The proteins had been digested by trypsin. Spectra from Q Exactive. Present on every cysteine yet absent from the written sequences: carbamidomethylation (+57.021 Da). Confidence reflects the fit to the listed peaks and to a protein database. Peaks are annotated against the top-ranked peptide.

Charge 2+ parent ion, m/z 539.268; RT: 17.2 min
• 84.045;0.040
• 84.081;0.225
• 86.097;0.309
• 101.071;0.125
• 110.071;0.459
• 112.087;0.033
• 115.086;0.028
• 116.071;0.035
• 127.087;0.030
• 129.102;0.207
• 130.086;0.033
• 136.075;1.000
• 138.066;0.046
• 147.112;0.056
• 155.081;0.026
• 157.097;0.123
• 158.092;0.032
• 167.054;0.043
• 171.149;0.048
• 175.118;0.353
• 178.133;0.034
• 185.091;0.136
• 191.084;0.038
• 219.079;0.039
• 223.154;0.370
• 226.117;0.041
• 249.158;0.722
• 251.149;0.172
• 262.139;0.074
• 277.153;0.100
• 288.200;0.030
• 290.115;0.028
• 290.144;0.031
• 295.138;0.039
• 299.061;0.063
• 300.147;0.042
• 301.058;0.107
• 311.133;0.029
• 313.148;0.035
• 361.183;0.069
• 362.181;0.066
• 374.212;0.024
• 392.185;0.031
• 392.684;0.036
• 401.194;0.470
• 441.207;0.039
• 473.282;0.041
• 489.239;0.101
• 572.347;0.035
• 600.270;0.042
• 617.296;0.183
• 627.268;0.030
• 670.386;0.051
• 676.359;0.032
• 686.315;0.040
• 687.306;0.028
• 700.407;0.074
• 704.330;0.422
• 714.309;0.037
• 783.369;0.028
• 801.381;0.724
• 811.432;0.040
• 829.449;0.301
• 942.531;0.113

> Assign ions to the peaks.
Q-NH3 immonium	84.045
L/I immonium	86.097
Q immonium	101.071
R-NH3 immonium	112.087
Y immonium	136.075
int. PS-CO	157.097
y1-NH3	158.092
y1	175.118
int. PS	185.091
a2	249.158
b2	277.153
y2	290.144
int. PSQ-H2O	295.138
y5-H2O(2+)	300.147
int. PSQ	313.148
y3	361.183
y7-H2O(2+)	392.185
y7-NH3(2+)	392.684
y7(2+)	401.194
int. PSQQ	441.207
y4	489.239
y5-NH3	600.270
y5	617.296
int. PSQQAD	627.268
y6-H2O	686.315
y6-NH3	687.306
y6	704.330
y7-H2O	783.369
y7	801.381

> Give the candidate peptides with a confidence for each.
YLPSQQADR (near certain, 99%)

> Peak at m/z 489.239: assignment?
Ion y4 is the peak at m/z 489.239: the last 4 residues (QADR), charge 1+.

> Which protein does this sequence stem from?
3-oxoacyl-[acyl-carrier-protein] synthase 2 (fabF, A0A0K2GCE9), residues 64 to 72.

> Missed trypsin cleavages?
Missed cleavages: none.

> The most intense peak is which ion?
The peak at m/z 136.075 is the ion Y immonium, which here means the immonium ion of tyrosine.